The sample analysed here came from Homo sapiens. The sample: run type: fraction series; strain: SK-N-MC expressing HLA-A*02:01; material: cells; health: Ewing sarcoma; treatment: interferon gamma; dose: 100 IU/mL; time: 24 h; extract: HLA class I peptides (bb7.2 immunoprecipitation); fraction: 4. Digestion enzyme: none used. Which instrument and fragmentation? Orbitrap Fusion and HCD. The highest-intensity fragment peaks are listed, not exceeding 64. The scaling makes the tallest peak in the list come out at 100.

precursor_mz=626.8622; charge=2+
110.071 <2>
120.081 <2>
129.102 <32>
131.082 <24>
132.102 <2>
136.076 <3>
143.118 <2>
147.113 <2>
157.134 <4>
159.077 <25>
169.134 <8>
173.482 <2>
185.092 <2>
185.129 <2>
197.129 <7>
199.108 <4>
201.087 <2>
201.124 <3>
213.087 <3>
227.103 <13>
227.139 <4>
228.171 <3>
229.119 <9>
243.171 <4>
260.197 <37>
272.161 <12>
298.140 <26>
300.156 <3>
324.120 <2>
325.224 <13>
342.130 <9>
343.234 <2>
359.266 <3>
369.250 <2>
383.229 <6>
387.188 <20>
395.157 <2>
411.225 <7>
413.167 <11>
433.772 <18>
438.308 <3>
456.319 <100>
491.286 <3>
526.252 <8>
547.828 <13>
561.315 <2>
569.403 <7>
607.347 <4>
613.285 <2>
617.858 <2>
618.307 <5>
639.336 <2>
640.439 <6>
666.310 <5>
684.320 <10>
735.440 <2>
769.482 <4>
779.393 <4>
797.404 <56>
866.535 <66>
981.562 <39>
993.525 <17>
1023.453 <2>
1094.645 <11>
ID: SAIDPEAIPVKL, 99%
Mass error: +1.9 ppm
Backbone bonds with an ion: 10 of 11
Species: Homo sapiens
Measured neutral mass: 1251.710 Da
Residues the ladder does not order: S1-A2
Interpreted peaks: 131.082 -> a2; 132.102 -> y1; 157.134 -> internal AI-CO; 159.077 -> b2; 169.134 -> internal PV-CO; 185.092 -> internal DP-CO; 185.129 -> internal AI; 197.129 -> internal PV; 199.108 -> internal PE-CO; 201.087 -> internal EA; 201.124 -> internal ID-CO; 213.087 -> internal DP; 227.103 -> internal PE; 228.171 -> internal VK; 229.119 -> internal ID; 243.171 -> y2-NH3; 260.197 -> y2; 272.161 -> b3; 298.140 -> internal PEA; 300.156 -> internal AID; 324.120 -> internal DPE-H2O; 325.224 -> internal PVK; 342.130 -> internal DPE; 359.266 -> y3; 387.188 -> b4; 411.225 -> internal PEAI; 413.167 -> internal DPEA; 433.772 -> y8 2+; 438.308 -> y4-H2O; 456.319 -> y4; 491.286 -> y9 2+; 547.828 -> y10 2+; 561.315 -> b11 2+; 569.403 -> y5; 607.347 -> internal PEAIPV; 613.285 -> b6; 617.858 -> precursor-H2O 2+; 640.439 -> y6; 666.310 -> b7-H2O; 684.320 -> b7; 769.482 -> y7; 779.393 -> b8-H2O; 797.404 -> b8; 866.535 -> y8; 981.562 -> y9; 993.525 -> b10; 1094.645 -> y10